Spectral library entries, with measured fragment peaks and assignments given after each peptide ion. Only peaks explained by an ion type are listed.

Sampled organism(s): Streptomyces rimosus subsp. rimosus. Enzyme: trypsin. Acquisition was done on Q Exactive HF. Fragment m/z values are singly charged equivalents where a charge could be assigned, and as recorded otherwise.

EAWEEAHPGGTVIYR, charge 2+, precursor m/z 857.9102
{136.0765, 5} "Y immonium"; {159.0922, 15} "W immonium"; {173.0929, 2} "a2+"; {175.1197, 12} "y1+"
{209.1043, 2} "int AH"; {316.1314, 5} "int WE"; {330.1323, 2} "int EEA"; {369.1593, 3} "b3-H2O+"
{387.1712, 3} "b3+"; {445.1758, 2} "int WEE"; {451.2713, 2} "y3+"; {498.2056, 3} "b4-H2O+"
{516.2103, 4} "b4+"; {535.7942, 2} "y10++"; {600.3190, 2} "y11++"; {627.2505, 3} "b5-H2O+"
{645.2590, 3} "b5+"; {716.2928, 6} "b6+"; {757.8784, 5} "y13++"; {765.4321, 4} "y7+"
{825.3551, 9} "a7+"; {845.4610, 2} "y8-NH3+"; {853.3448, 6} "b7+"; {862.4822, 100} "y8+"
{981.5415, 5} "y9-H2O+"; {999.5419, 26} "y9+"; {1070.5829, 8} "y10+"; {1199.6230, 7} "y11+"
{1328.6697, 5} "y12+"
Confidence in the match: 99%

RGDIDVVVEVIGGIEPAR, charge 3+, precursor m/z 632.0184
{158.0919, 6} "y1-NH3+"; {169.0976, 7} "int PA"; {171.1123, 5} "int IG"; {175.1195, 32} "y1+"
{201.1241, 8} "int DI-CO"; {215.1400, 7} "int IE-CO"; {229.1176, 13} "int DI"; {243.1328, 6} "int IE"
{326.1807, 12} "y3-NH3+"; {340.1872, 4} "int IEP"; {343.2096, 41} "y3+"; {472.2536, 9} "y4+"
{557.2657, 15} "b5+"; {585.3358, 6} "y5+"; {642.3591, 30} "y6+"; {656.3387, 30} "b6+"
{699.3799, 100} "y7+"; {727.4070, 5} "a7+"; {755.4064, 70} "b7+"; {812.4644, 39} "y8+"
{854.4757, 32} "b8+"; {911.5339, 9} "y9+"; {983.5178, 78} "b9+"; {1040.5796, 9} "y10+"
{1054.5918, 30} "a10+"; {1082.5837, 26} "b10+"
Confidence in the match: 99%

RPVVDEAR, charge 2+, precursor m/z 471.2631
{70.0661, 17} "P immonium"; {72.0818, 4} "V immonium"; {102.0553, 1} "E immonium"; {112.0876, 8} "R-NH3 immonium"
{157.1089, 10} "y1-H2O+"; {158.0931, 5} "y1-NH3+"; {175.1196, 17} "y1+"; {229.1299, 3} "y2-NH3+"
{237.1347, 1} "b2-NH3+"; {246.1569, 25} "y2+"; {375.1999, 10} "y3+"; {462.2552, 3} "prec-H2O++"
{550.3016, 2} "b5-NH3+"; {567.3267, 13} "b5+"; {589.2963, 2} "y5+"; {668.3799, 3} "a6+"
{679.3475, 3} "b6-NH3+"; {688.3651, 2} "y6+"; {696.3716, 11} "b6+"; {767.4011, 4} "b7+"
{785.4189, 15} "y7+"; {941.5220, 100} "prec+"
Confidence in the match: 99%

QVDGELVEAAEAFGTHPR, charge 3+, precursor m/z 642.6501
{159.0762, 15} "int GT"; {173.0923, 16} "int EA-CO"; {175.1197, 51} "y1+"; {185.1652, 21} "int LV-CO"
{187.0721, 30} "int GE"; {200.1399, 35} "a2+"; {201.0872, 23} "int EA"; {201.1240, 16} "int VE-CO"
{211.1077, 15} "b2-NH3+"; {213.1598, 13} "int LV"; {228.1346, 15} "b2+"; {229.1170, 13} "int VE"
{272.1259, 15} "int VDG"; {272.1726, 66} "y2+"; {300.1557, 22} "int GEL"; {302.0985, 35} "int DGE"
{383.1556, 14} "b4-NH3+"; {409.2326, 14} "y3+"; {415.1818, 12} "int DGEL"; {510.2793, 14} "y4+"
{512.2009, 14} "b5-NH3+"; {567.3025, 71} "y5+"; {714.3701, 97} "y6+"; {723.3669, 30} "b7-H2O+"
{785.4075, 100} "y7+"; {852.4135, 28} "b8-H2O+"; {896.4350, 17} "y8-H2O+"; {914.4502, 69} "y8+"
{923.4493, 16} "b9-H2O+"; {985.4872, 52} "y9+"; {994.4953, 15} "b10-H2O+"; {1056.5245, 52} "y10+"
{1185.5671, 56} "y11+"
Confidence in the match: 99%